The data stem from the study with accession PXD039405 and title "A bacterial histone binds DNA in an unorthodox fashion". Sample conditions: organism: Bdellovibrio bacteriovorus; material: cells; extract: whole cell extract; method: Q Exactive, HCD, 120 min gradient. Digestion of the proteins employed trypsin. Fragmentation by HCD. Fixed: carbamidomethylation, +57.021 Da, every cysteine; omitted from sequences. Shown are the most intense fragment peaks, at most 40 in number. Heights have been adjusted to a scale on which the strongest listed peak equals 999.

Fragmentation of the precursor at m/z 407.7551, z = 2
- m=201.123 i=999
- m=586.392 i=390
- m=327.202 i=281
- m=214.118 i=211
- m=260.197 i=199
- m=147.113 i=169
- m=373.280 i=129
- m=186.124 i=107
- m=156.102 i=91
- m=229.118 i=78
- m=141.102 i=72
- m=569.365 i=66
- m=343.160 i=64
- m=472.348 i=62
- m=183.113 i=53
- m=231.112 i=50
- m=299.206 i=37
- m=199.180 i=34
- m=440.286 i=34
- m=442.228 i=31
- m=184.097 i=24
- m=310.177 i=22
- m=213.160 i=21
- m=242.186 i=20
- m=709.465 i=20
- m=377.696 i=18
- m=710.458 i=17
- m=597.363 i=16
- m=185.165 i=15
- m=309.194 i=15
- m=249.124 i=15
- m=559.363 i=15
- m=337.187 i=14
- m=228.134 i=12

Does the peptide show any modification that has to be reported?
None.

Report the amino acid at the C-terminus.
Lysine, i.e. K.

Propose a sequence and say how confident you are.
DINVLIK - 0.99

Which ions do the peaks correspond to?
147.113	y1
185.165	int VL-CO
186.124	int NV-CO
201.123	a2
213.160	int VL
214.118	int NV
228.134	int IN
229.118	b2
242.186	y2-H2O
260.197	y2
327.202	int INV
343.160	b3
373.280	y3
440.286	int INVL
442.228	b4
472.348	y4
569.365	y5-NH3
586.392	y5

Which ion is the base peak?
mz=201.123; ion=a2; description=the first 2 residues (DI), charge 1+, minus CO